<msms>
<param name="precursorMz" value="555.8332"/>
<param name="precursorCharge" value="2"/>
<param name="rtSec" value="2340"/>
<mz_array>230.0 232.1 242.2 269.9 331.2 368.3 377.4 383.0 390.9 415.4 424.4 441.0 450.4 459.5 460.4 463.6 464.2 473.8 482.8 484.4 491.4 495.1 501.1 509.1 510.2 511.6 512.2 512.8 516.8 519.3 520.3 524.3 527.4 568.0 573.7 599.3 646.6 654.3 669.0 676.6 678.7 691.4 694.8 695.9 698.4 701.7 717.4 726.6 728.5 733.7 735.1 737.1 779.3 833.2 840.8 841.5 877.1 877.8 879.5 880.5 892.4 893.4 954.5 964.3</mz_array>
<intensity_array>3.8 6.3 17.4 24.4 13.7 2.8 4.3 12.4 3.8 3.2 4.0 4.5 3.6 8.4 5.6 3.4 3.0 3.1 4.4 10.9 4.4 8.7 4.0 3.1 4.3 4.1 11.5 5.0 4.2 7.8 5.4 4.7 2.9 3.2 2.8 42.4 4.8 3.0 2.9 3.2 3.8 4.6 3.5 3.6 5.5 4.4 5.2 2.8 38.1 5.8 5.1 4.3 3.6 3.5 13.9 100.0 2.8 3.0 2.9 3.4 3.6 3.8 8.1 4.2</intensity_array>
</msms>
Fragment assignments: a2+ = 242.2 | b2+ = 269.9 | y3+ = 331.2 | b3+ = 383.0 | a4+ = 484.4 | b4+ = 512.2 | y7+ = 599.3 | y8+ = 728.5 | y9+ = 841.5 | b9+ = 893.4 | y10+ = 954.5
What it could be: {"(cam)-VLLEGPGGLAK": "more likely than not"}

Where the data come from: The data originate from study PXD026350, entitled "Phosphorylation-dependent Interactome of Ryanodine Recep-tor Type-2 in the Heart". Organism(s): Mus musculus. Recorded for this sample: material: heart ventricle lysate. Cleavage enzyme: trypsin. MS/MS on LTQ Orbitrap Discovery, fragmentation by CID. Low-resolution MS/MS; allow 0.5 m/z on fragment masses.